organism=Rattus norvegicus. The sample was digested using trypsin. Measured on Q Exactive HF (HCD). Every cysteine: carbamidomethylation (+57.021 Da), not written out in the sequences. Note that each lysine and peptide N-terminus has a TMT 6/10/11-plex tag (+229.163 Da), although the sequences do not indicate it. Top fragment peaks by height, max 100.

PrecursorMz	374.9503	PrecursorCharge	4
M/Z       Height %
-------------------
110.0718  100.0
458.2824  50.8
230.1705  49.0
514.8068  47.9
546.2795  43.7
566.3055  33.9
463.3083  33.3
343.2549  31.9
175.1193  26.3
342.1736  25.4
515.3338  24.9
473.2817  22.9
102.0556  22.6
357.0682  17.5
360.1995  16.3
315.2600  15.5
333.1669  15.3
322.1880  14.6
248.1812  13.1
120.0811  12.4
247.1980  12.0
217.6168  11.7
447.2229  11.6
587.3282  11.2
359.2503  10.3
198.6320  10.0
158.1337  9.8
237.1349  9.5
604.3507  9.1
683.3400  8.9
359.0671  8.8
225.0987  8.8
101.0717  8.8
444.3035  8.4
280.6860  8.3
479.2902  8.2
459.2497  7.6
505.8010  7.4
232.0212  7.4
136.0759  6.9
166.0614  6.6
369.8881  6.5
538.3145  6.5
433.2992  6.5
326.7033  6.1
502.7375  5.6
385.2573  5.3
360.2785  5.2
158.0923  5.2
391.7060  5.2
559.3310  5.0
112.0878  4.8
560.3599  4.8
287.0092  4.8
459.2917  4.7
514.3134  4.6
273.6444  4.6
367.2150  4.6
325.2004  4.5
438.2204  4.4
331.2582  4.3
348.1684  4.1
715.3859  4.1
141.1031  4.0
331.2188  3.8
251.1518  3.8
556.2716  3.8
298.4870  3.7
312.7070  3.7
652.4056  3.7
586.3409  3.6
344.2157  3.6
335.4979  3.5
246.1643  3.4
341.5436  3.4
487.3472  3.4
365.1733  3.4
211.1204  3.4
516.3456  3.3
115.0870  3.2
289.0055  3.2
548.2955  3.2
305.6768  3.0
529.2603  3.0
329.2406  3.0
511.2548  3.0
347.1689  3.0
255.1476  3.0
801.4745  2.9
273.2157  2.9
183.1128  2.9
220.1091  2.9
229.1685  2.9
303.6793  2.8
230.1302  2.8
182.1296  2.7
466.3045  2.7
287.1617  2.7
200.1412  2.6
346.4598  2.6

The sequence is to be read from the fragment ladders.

Precursor m/z = 374.9503, charge = 4+, neutral mass = 1495.772 Da.

The y-ion series, read from the C-terminus, with a start of 19.018 (water plus a proton):
y1 175.1193: +156.1015 = R
y2 322.1880: +147.0687 = F
y3 459.2497: +137.0617 = H
y4 546.2795: +87.0298 = S
y5 683.3400: +137.0605 = H
Delta (MH+ - last y): 813.44 = residues left unassigned

The b series is read from the N-terminus and starts from a proton (1.007):
b1 343.2549: +342.2476 = L/I with the terminal +229.16
b2 458.2824: +115.0275 = D
b3 587.3282: +129.0458 = E
b4 715.3859: +128.0577 = Q

b 715.3859 plus y 683.3400 differs from the neutral mass plus two protons by 99.06 = V

IDEQVHSHFR, calculated mass 1495.773 Da, is the peptide that was matched. The steps do not tell L from I, so the letters chosen there are not shown by the ladders.

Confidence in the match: almost certain
Assigned peaks: 101.0717 = immonium Q, 102.0556 = immonium E, 110.0718 = immonium H, 112.0878 = immonium R-NH3, 120.0811 = immonium F, 158.0923 = y1-NH3, 175.1193 = y1, 230.1302 = y3²⁺, 230.1705 = cleaved tag, 273.6444 = y4²⁺, 315.2600 = a1, 322.1880 = y2, 333.1669 = y5-H2O²⁺, 342.1736 = y5²⁺, 343.2549 = b1, 391.7060 = y6²⁺, 447.2229 = y7-NH3²⁺, 458.2824 = b2, 459.2497 = y3, 546.2795 = y4, 559.3310 = a3, 587.3282 = b3, 683.3400 = y5, 715.3859 = b4